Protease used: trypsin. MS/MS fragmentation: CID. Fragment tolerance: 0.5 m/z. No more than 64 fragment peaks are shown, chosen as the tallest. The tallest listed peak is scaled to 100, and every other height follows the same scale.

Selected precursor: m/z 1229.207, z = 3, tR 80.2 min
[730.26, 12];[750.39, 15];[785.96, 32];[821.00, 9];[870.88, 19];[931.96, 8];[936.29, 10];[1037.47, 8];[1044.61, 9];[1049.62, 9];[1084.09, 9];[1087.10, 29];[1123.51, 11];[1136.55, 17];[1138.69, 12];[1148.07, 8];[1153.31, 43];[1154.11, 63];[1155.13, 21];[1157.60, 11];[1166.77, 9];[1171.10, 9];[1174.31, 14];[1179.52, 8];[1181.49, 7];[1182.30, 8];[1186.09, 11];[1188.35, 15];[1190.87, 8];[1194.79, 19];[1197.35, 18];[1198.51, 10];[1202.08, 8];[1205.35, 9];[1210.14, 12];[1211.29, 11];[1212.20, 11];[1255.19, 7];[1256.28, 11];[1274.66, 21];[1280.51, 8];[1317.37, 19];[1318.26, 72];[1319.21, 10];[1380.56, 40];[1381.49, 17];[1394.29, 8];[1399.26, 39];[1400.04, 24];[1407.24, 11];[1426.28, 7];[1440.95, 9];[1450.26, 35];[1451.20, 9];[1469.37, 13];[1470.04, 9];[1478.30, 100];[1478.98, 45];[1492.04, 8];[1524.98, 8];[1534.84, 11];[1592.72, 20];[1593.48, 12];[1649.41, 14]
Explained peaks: {"936.29": "y7", "1049.62": "y8", "750.39": "y12(2+)", "785.96": "y13(2+)", "1087.10": "y19(2+)", "1136.55": "y20(2+)", "1399.26": "y24(2+)", "1478.30": "y26(2+)", "1534.84": "y27(2+)", "1153.31": "y31(3+)", "1190.87": "y32(3+)", "730.26": "b7", "1280.51": "b12-H2O"}
Possible peptides:
1) DLGTDDLGTYSC(cam)DVTDTDGIASSYLIDEEEMKR isolated at M+1 [40%]
Neutral mass: 3684.599 Da (M+1 peak)